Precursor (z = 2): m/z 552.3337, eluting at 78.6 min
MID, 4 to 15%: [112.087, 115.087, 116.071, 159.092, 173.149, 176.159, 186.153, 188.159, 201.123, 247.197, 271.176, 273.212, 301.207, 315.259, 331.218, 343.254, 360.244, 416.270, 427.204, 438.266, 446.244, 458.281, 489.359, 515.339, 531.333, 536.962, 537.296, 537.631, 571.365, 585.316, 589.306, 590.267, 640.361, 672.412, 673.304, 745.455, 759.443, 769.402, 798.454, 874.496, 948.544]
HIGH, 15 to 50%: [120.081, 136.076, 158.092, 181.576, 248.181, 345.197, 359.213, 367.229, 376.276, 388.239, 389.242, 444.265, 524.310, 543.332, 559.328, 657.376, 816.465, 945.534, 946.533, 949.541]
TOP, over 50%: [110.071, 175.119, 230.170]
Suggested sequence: (+229.16)-ESLLSGIR
Estimated confidence: 0.99
Formula: C45[13C]4H87N12[15N]O15 | Calculated mass: 1102.6549 Da | Matched intensity: 33% | Cleavages seen: 7 of 7 | Source protein: Rho guanine nucleotide exchange factor 28 (Arhgef28, P97433) | Position in protein: 545-552 | Protein's organism: Mus musculus
Fragment matches:
112.087	immonium R-17
158.092	y1-17
175.119	y1
230.170	whole tag
271.176	y2-17
331.218	a1
359.213	b1
446.244	b2
531.333	a3
543.332	precursor-18^2
559.328	b3
672.412	b4
745.455	y7
759.443	b5
798.454	b6-18
816.465	b6

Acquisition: The origin of the sample is Mus musculus. Experimental condition: strain: C57BL/6J background; material: hippocampus; time: postnatal day 20; extract: total proteome (phospho-enrichment flow-through), high-pH reversed-phase fraction; tmt mix: 5 control and 5 Ndr1/2 double knockout hippocampi; fraction: high-pH fraction 4. Enzyme: trypsin. Setup: Orbitrap Eclipse, HCD.